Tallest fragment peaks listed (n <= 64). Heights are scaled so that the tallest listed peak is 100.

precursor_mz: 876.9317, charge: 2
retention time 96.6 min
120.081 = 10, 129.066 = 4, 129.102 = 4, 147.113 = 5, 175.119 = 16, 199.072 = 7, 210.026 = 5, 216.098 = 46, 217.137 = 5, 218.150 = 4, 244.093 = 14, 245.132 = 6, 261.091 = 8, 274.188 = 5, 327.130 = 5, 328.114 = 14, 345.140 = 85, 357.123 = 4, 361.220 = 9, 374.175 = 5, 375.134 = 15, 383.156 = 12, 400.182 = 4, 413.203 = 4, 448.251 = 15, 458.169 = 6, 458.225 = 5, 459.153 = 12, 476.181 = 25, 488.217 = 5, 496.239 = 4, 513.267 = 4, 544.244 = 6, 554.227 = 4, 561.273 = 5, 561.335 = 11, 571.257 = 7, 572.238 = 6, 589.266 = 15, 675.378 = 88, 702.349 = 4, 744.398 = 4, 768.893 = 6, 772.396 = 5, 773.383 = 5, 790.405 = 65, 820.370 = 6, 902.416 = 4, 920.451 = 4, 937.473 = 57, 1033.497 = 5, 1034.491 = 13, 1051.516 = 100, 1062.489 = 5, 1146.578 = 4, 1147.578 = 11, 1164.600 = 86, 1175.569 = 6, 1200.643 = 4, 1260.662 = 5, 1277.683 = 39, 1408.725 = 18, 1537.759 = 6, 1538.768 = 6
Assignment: TNEMLLNFN[+0.9840]NLSSVR - 98%
Modifications: deamidation on N9; Chemical formula: C74H121N21O26S; Calculated monoisotopic mass: 1751.8512 Da; Mass error: -1.4 ppm; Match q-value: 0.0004; Source protein: KxDL motif-containing protein 1 (Kxd1, Q80XH1); Species: Mus musculus
What each peak is:
  120.08 immonium F
  175.12 y1
  199.07 b2-NH3
  216.10 b2
  217.14 ML-CO internal
  244.09 NE internal
  245.13 ML internal
  261.09 EM internal
  274.19 y2
  327.13 b3-H2O
  328.11 b3-NH3
  345.14 b3
  357.12 NEM-H2O internal
  361.22 y3
  374.18 EML internal
  375.13 NEM internal
  448.25 y4
  458.17 b4-H2O
  459.15 b4-NH3
  476.18 b4
  488.22 NEML internal
  561.27 a5
  561.34 y5
  571.26 b5-H2O
  572.24 b5-NH3
  589.27 b5
  675.38 y6
  702.35 b6
  772.40 y7-H2O
  773.38 y7-NH3
  790.41 y7
  920.45 y8-NH3
  937.47 y8
  1033.50 y9-H2O
  1034.49 y9-NH3
  1051.52 y9
  1147.58 y10-NH3
  1164.60 y10
  1260.66 y11-NH3
  1277.68 y11
  1408.73 y12
  1537.76 y13
  1538.77 y13 13C

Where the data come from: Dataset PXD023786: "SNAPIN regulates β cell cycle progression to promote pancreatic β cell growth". The biological source of the sample is Mus musculus. Conditions of this sample: strain: Min6; material: pancreatic beta cell line cells; treatment: anti-Flag pull-down; extract: Flag immunoprecipitation eluate. The protease here was trypsin. Instrument used: Orbitrap Fusion Lumos. Fragmentation used: HCD.